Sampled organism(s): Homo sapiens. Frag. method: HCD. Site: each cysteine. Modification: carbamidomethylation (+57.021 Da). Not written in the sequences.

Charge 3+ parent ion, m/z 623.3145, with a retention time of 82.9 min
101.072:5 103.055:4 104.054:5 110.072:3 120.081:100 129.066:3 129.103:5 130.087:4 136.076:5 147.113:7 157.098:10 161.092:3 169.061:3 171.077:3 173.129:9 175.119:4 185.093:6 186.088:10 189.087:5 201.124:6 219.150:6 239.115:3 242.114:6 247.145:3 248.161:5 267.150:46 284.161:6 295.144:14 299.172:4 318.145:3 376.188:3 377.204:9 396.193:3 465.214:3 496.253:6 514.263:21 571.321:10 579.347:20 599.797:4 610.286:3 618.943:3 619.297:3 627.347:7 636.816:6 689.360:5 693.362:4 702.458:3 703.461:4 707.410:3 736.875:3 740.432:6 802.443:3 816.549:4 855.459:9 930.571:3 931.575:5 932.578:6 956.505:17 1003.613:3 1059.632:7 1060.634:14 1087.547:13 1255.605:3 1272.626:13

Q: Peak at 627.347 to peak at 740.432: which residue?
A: The interval measures 113.085 and matches leucine or isoleucine (L/I), residue mass 113.084.

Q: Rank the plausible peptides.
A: FFTSIGQMTDLIHTEK
How sure: 99%

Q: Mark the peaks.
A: [(101.072, "imm Q"), (104.054, "imm M"), (110.072, "imm H"), (120.081, "imm F"), (129.103, "y1-H2O"), (130.087, "y1-NH3"), (147.113, "y1"), (161.092, "internal TS-CO"), (171.077, "internal TS-H2O"), (173.129, "internal SI-CO"), (186.088, "internal GQ"), (189.087, "internal TS"), (201.124, "internal SI"), (239.115, "internal HT"), (267.150, "a2"), (295.144, "b2"), (299.172, "internal IGQ"), (377.204, "y3"), (396.193, "b3"), (465.214, "b4-H2O"), (496.253, "y4-H2O"), (514.263, "y4"), (599.797, "y10-NH3(2+)"), (627.347, "y5"), (636.816, "y11(2+)"), (693.362, "y12(2+)"), (736.875, "y13(2+)"), (740.432, "y6"), (855.459, "y7"), (956.505, "y8"), (1087.547, "y9"), (1255.605, "y11-NH3"), (1272.626, "y11")]

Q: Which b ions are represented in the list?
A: b2 and b3.

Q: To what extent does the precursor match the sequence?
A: The error is +1.6 ppm, given a calculated m/z of 623.3135.

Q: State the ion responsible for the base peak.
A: The identity of the m/z 120.081 peak is imm F: the immonium ion of phenylalanine.